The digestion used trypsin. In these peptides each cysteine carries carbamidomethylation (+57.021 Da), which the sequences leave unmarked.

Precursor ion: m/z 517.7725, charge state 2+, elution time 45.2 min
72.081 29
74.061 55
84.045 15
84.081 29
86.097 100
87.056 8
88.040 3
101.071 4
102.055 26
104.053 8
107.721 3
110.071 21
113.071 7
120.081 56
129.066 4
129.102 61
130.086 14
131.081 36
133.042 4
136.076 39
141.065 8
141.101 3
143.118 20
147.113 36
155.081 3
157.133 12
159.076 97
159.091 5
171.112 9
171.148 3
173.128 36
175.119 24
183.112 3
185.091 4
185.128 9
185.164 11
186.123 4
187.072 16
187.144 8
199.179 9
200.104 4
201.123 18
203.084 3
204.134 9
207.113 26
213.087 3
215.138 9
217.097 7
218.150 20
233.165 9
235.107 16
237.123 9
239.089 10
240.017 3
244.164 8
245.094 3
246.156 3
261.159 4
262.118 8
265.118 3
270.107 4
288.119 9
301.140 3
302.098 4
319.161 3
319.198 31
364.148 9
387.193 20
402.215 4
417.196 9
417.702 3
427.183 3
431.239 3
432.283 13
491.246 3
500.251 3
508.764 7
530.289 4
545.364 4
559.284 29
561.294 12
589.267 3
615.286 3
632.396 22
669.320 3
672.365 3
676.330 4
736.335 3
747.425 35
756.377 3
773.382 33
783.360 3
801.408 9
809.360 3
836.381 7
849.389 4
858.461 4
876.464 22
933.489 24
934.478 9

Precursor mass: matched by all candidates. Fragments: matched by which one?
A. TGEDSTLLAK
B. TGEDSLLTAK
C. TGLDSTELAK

TGEDSLLTAK, choice B. Matches among the b and y ions: 9 for A, 11 for B and 6 for C.

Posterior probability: 99%
Marked peaks: 74.06 is a_1, 84.05 is E-H2O immonium, 84.08 is K-NH3 immonium, 86.10 is L/I immonium, 88.04 is D immonium, 102.06 is E immonium, 129.10 is y_1-H2O, 130.09 is y_1-NH3, 131.08 is a_2, 141.07 is b_2-H2O, 147.11 is y_1, 159.08 is b_2, 187.07 is int. GE, 187.14 is int. LT-CO, 201.12 is y_2-NH3, 215.14 is int. LT, 218.15 is y_2, 270.11 is b_3-H2O, 288.12 is b_3, 302.10 is int. GED, 319.20 is y_3, 432.28 is y_4, 508.76 is prec-H2O(2+), 545.36 is y_5, 632.40 is y_6, 747.43 is y_7, 858.46 is y_8-H2O, 876.46 is y_8, 933.49 is y_9